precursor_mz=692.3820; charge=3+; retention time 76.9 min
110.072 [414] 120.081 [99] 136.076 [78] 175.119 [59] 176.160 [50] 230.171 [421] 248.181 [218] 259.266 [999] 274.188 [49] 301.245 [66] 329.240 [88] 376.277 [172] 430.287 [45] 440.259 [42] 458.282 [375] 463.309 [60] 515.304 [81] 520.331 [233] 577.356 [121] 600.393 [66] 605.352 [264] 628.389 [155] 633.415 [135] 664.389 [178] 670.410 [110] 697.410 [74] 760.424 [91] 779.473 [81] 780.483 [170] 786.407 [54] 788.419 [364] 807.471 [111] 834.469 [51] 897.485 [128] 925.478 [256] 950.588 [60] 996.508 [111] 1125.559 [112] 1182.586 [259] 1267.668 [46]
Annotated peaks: y1+ +K(+229.16) (376.277), y2+ +S (463.309), y3+ +G (520.331), y4+ +L (633.415), y5+ +F (780.483), y7+ +GI (950.588), b2+ +(+229.16)-IN(+0.98) (458.282), b3+ +G (515.304), b4+ +L (628.389), b5+ +C(+57.02) (788.419), b6+ +H (925.478), b7+ +A (996.508), b8+ +E (1125.559), b9+ +G (1182.586), a2+ (430.287), a4+ (600.393), a5+ (760.424), a6+ (897.485), Imm-H (110.072), Imm-F (120.081), intact tag (230.171)
Assignment: (+229.16)-IN(+0.98)GLC(+57.02)HAEGIFLGSK(+229.16)
Match confidence: 98%
PTMs: a TMT 6/10/11-plex tag on the N-terminus, deamidation on N2, carbamidomethylation on C5 and a TMT 6/10/11-plex tag on K15 | Formula: C87[13C]8H153N21[15N]2O26S | Precursor error: -2.2 ppm | Share of listed intensity explained: 58% | Cleavages seen: 13 of 14 | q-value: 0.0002

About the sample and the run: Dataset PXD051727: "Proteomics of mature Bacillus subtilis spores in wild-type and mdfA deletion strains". Source species: Bacillus subtilis PY79. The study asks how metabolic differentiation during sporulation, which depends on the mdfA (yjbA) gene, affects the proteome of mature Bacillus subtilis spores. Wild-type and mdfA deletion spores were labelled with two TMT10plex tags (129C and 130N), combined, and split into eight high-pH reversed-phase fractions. Sample details: strain: PY79; material: mature spores; extract: high pH reversed-phase peptide fraction; fraction: 5. Cleaved with trypsin. Spectra were acquired on Orbitrap Fusion.